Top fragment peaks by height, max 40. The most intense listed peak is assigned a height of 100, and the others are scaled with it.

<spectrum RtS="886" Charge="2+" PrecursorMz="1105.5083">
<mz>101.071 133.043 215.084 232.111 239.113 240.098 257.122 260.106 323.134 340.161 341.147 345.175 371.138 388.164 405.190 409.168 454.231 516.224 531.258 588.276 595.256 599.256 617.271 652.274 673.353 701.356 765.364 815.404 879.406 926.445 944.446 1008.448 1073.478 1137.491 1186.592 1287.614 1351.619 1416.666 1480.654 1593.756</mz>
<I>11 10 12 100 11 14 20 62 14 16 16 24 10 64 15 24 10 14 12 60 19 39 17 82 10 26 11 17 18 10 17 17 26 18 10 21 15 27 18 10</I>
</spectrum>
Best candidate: C[Carbamidomethyl]VQQTIETIEENIGWM[Oxidation]DK, probability 99%
Mods: carbamidomethylation on C1 and oxidation on M16
Chemical formula: C93H148N24O34S2
Theoretical neutral mass: 2209.0031 Da
Matched intensity: 80%
Bond coverage: 13 of 17
Ions assigned: {"409.168": "y3", "595.256": "y4", "652.274": "y5", "765.364": "y6", "879.406": "y7", "1008.448": "y8", "1137.491": "y9", "1351.619": "y11", "1480.654": "y12", "1593.756": "y13", "260.106": "b2", "388.164": "b3", "516.224": "b4", "617.271": "b5", "345.175": "y3-CH4SO", "531.258": "y4-CH4SO", "588.276": "y5-CH4SO", "815.404": "y7-CH4SO", "944.446": "y8-CH4SO", "1287.614": "y11-CH4SO", "1416.666": "y12-CH4SO", "371.138": "b3-NH3", "599.256": "b5-H2O", "133.043": "a1", "232.111": "a2", "257.122": "internal QQ", "101.071": "Imm-Q"}

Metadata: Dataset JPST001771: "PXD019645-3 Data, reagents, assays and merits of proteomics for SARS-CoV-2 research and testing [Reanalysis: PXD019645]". The study provides deep proteomes of cell line models used in SARS-CoV-2 research (Calu-3, Caco-2, ACE2-transfected A549, Vero E6) and follows proteome changes upon SARS-CoV-2 infection of Vero E6 cells. It also builds spectral libraries for DIA and PRM assays of viral proteins. Recorded for this sample: material: cells. The protease here was trypsin. MS/MS acquired on Orbitrap Fusion Lumos.